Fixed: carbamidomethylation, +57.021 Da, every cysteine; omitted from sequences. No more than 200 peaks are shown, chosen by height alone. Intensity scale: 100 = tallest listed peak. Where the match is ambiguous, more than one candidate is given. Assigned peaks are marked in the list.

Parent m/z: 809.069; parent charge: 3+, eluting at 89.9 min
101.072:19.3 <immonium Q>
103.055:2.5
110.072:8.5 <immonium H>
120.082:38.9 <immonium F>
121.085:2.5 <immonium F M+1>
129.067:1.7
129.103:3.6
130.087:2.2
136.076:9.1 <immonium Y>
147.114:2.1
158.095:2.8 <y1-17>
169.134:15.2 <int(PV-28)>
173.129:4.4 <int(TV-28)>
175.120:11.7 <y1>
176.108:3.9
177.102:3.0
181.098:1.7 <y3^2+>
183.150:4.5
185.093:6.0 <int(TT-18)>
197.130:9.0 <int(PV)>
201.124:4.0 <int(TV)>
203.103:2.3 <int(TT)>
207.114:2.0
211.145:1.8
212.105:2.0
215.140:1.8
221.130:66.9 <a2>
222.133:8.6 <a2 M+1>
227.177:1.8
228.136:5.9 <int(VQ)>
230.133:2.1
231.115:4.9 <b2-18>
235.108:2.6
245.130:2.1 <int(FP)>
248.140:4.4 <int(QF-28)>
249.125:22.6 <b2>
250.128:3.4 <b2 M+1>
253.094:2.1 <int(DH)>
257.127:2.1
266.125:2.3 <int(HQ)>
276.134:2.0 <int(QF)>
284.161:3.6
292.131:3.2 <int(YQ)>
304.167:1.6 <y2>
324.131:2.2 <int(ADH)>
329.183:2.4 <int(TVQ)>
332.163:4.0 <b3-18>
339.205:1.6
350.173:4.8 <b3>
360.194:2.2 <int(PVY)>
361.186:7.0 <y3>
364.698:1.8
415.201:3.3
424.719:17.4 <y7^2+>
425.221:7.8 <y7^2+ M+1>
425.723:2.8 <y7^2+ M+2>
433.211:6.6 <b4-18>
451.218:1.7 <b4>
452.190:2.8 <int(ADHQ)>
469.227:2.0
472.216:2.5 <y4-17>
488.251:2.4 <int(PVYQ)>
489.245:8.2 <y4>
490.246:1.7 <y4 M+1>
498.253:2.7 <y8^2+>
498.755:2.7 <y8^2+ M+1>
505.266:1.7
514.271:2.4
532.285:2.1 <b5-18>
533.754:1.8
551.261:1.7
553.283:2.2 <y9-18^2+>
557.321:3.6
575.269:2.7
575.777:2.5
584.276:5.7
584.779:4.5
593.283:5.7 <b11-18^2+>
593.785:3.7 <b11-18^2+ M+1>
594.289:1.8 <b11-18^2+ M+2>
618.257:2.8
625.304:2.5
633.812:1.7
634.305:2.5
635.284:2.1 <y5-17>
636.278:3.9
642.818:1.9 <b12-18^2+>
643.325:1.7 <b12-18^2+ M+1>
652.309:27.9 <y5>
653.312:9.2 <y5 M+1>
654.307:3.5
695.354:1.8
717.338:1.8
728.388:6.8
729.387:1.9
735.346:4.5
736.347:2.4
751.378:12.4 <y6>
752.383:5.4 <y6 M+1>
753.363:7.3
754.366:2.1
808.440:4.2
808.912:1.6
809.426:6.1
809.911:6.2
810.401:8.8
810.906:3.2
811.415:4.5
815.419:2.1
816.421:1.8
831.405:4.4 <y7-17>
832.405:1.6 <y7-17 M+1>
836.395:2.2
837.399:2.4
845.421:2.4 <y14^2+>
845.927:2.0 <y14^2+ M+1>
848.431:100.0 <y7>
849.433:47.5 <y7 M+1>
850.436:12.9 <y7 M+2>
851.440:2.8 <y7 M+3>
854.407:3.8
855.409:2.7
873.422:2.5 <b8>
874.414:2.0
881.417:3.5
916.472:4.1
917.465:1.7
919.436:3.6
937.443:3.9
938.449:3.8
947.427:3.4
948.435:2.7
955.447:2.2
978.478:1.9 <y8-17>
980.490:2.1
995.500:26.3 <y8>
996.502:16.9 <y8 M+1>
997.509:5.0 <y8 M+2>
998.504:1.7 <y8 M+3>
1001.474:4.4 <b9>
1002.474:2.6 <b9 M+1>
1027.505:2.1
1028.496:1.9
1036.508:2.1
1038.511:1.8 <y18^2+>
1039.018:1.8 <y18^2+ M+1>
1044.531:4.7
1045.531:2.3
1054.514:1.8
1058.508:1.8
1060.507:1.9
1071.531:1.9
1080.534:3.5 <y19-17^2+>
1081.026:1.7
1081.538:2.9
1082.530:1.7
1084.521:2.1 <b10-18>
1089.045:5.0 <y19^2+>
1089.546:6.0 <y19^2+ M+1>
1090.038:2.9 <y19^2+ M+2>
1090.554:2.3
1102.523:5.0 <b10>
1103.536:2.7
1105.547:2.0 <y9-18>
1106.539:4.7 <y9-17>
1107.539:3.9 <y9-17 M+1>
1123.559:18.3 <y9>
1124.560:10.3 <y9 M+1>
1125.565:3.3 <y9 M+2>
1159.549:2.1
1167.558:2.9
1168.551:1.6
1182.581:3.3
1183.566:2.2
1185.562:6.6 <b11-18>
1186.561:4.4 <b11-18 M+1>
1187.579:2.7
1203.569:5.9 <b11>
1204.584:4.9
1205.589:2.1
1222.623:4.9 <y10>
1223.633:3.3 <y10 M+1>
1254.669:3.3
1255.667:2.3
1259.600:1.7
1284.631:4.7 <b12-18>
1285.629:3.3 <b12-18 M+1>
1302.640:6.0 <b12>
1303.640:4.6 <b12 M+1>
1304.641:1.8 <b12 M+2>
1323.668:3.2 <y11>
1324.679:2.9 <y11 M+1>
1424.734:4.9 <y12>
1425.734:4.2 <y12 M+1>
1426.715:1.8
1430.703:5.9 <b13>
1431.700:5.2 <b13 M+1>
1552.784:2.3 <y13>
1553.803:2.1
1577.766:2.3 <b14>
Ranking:
* TFTTVADHQTTVQFPVYQGER [99%]
Modifications: none
Backbone bonds with an ion: 17 of 20
Source protein: Hsp70 chaperone Ssb (SSB1, Q5A397)
Observed mass: 2424.185 Da
Residues whose order the peaks leave open: T1-F2, V5-D7
Probable co-eluting peptide: YAEEMYQQQPIQTSPGVWNR (3+, m/z 809.05): 235.11 (b2), 728.39 (y6), 815.42 (y7), 916.47 (y8), 1044.53 (y9), 1254.67 (y11)

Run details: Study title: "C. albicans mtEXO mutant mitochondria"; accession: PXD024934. The sample was prepared from Candida albicans. Peptides were generated by digestion with trypsin. Instrument and fragmentation method: LTQ Orbitrap Elite, HCD.